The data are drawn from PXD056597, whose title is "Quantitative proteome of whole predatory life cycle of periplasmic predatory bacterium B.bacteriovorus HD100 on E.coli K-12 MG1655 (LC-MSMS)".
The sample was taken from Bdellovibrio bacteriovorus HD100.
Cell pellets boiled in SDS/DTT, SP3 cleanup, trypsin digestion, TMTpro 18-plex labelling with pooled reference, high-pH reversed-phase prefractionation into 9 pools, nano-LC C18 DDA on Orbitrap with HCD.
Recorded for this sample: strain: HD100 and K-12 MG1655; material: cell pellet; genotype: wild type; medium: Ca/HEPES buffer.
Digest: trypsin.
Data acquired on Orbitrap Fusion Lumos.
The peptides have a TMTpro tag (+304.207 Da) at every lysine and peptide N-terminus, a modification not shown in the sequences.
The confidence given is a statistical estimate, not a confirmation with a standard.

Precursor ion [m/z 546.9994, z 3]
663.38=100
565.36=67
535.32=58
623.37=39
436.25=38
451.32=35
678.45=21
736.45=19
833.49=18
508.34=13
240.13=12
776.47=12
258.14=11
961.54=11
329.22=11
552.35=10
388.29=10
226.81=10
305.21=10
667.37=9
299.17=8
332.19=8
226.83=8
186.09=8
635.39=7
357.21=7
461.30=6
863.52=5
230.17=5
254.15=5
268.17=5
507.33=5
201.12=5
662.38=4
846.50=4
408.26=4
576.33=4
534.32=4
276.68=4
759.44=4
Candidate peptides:
#1 MVQIGQINK [99%]
Elemental formula: C60[13C]14H129N15[15N]4O19S
Calculated monoisotopic mass: 1637.9784 Da
Share of listed intensity explained: 67%
Bonds covered: 8 of 8
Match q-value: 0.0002
Source protein: Nucleic acid binding protein (Bd1395, Q6MN66)
Protein's organism: Bdellovibrio bacteriovorus
Precursor neutral mass: 1637.976 Da
Assigned peaks:
internal GQ: 186.09
internal QIG: 299.17
intact tag: 305.21
a1: 408.26
b1: 436.25
y1: 451.32
a2: 507.33
b2: 535.32
y2: 565.36
a3: 635.39
b3: 663.38
y3: 678.45
b4-NH3: 759.44
b4: 776.47
b5: 833.49
y5-NH3: 846.50
y5: 863.52
b6: 961.54